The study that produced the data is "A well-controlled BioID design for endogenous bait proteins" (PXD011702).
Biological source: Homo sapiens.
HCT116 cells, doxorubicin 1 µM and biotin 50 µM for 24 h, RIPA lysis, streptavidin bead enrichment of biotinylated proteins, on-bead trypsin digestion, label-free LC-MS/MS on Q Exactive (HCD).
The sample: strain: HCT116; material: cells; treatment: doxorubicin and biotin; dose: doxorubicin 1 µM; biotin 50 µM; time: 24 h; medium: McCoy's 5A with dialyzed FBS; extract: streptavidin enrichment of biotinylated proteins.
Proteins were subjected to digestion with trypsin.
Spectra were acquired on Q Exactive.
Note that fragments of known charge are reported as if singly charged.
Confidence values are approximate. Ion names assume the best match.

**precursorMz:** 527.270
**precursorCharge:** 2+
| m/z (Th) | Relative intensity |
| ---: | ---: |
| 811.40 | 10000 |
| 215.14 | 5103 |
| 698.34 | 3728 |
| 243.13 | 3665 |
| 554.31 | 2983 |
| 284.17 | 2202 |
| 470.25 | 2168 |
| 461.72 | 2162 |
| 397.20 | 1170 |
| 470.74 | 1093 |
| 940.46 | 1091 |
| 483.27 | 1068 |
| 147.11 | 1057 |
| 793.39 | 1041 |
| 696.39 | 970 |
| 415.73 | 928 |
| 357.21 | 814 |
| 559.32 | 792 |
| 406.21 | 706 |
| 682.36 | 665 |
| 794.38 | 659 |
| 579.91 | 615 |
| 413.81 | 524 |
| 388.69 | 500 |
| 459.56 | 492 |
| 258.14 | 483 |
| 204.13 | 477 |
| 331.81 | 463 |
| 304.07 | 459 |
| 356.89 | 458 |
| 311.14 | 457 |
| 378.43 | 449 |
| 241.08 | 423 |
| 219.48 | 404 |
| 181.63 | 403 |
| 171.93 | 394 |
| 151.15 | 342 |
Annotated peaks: 147.11 -> y1 | 284.17 -> y2 | 483.27 -> y4 | 554.31 -> y5 | 682.36 -> y6 | 811.40 -> y7 | 406.21 -> y7++ | 940.46 -> y8 | 243.13 -> b2 | 793.39 -> y7-H2O | 794.38 -> y7-NH3 | 397.20 -> y7-H2O++ | 461.72 -> y8-H2O++ | 215.14 -> a2
Hits:
#1 LEEQAAQHK [0.99]
PTMs: none | Chemical formula: C44H72N14O16 | Explained intensity: 65% | Cleavages seen: 7 of 8 | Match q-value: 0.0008 | From protein: Plectin (PLEC, Q15149) | Taxon: Homo sapiens | Measured neutral mass: 1052.525 Da